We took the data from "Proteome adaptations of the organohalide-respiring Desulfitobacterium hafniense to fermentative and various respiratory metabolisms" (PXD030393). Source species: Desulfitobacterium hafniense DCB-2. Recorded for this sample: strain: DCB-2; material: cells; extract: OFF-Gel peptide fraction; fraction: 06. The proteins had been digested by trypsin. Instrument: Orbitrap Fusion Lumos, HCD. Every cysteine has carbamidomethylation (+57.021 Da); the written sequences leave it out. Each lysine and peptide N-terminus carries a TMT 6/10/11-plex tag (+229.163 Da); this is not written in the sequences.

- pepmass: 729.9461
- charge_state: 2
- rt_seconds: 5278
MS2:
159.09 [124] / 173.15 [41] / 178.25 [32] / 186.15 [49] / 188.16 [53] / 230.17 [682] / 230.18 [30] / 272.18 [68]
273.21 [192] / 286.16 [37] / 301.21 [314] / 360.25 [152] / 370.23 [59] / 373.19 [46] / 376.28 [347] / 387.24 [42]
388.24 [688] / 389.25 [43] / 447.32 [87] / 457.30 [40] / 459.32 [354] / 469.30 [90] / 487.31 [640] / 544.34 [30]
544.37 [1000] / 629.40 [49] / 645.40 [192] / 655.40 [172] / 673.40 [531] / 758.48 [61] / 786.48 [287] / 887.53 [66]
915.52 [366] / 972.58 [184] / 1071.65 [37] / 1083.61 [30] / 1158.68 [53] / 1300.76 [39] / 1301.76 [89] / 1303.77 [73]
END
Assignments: y_1 376.28, y_2 447.32, y_3 544.37, y_6 972.58, y_7 1071.65, y_8 1158.68, b_1 301.21, b_2 388.24, b_3 487.31, b_4 673.40, b_5 786.48, b_6 915.52, b_8 1083.61, y_4-H2O 655.40, b_2-H2O 370.23, b_3-H2O 469.30, a_1 273.21, a_2 360.25, a_3 459.32, a_4 645.40, a_5 758.48, a_6 887.53, int VW 286.16, int SVW 373.19, imm W 159.09, cleaved tag 230.17
Peptide: ASVWIEPAK (0.99)
Monoisotopic mass: 1457.8648 Da; Mass error: +8.8 ppm; Share of listed intensity explained: 91%; Cleavages seen: 8 of 8; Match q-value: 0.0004; Protein's organism: Desulfitobacterium hafniense; Precursor neutral mass: 1457.878 Da